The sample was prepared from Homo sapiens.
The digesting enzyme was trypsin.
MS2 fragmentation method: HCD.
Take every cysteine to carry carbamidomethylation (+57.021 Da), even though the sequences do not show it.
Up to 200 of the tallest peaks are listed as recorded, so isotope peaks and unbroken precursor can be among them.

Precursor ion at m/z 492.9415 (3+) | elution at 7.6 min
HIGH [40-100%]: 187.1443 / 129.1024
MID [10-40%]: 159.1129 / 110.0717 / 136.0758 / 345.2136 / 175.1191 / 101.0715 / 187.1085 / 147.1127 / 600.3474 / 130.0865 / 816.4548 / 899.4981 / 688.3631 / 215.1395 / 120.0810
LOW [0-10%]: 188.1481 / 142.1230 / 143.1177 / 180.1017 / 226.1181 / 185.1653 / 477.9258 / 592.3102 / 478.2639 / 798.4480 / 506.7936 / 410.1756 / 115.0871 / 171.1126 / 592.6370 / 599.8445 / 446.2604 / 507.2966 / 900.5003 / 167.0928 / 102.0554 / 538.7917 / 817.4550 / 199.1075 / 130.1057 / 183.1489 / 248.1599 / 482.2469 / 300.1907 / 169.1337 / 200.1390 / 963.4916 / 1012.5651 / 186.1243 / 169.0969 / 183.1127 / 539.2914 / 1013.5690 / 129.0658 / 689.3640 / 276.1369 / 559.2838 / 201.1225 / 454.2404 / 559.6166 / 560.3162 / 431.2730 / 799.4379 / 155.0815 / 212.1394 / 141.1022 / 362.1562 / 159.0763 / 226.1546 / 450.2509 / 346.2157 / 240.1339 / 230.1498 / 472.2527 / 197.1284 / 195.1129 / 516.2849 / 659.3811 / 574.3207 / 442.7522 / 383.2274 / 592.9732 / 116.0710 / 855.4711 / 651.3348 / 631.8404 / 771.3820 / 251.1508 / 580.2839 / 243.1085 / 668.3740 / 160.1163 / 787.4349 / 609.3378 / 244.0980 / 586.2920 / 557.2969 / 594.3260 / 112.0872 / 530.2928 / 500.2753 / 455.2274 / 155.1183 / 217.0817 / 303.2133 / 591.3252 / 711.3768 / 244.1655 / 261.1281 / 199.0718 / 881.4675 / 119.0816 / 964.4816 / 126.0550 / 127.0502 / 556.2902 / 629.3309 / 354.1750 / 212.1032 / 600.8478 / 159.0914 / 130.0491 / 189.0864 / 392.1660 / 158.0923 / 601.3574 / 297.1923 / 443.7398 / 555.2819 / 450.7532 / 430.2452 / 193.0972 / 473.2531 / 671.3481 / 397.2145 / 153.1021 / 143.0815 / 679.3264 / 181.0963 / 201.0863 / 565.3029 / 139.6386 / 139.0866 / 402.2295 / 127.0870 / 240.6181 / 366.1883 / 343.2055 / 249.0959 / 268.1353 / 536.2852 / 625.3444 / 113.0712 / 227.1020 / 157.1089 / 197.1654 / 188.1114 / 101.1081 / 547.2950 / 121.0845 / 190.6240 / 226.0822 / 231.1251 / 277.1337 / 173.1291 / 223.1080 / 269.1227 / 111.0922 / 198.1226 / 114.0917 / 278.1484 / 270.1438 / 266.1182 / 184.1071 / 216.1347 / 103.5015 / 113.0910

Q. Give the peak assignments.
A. 147.1127 y1+ +K, 248.1599 y2+ +T, 345.2136 y3+ +P, 446.2604 y4+ +T, 574.3207 y5+ +Q, 688.3631 y6+ +N, 816.4548 y7+ +K, 963.4916 y8+ +M[Oxidation], 482.2469 y8++, 538.7917 y9++ +I, 631.8404 y11++ +SV, 215.1395 b2+ +TI, 516.2849 b9++, 129.1024 y1-H2O+, 130.0865 y1-NH3+, 230.1498 y2-H2O+, 116.0710 y2-NH3++, 557.2969 y5-NH3+, 798.4480 y7-H2O+, 799.4379 y7-NH3+, 899.4981 y8-CH4SO+, 450.2509 y8-CH4SO++, 506.7936 y9-CH4SO++, 599.8445 y11-CH4SO++, 197.1284 b2-H2O+, 383.2274 b4-H2O+, 443.7398 b8-NH3++, 187.1443 a2+, 300.1907 int. ISV, 472.2527 int. KNQT, 101.0715 immonium Q, 101.1081 immonium K, 130.1057 y1-H2O+ iso1, 188.1481 a2+ iso1, 346.2157 y3+ iso1, 450.7532 y8-CH4SO++ iso1, 473.2531 int. KNQT iso1, 507.2966 y9-CH4SO++ iso1, 539.2914 y9++ iso1, 689.3640 y6+ iso1, 817.4550 y7+ iso1, 900.5003 y8-CH4SO+ iso1

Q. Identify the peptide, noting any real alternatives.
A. TISVIM[Oxidation]KNQTPTK (confidence 0.99)

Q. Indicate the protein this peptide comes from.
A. Sulfide:quinone oxidoreductase, mitochondrial (SQOR, Q9Y6N5), residues 359 to 371.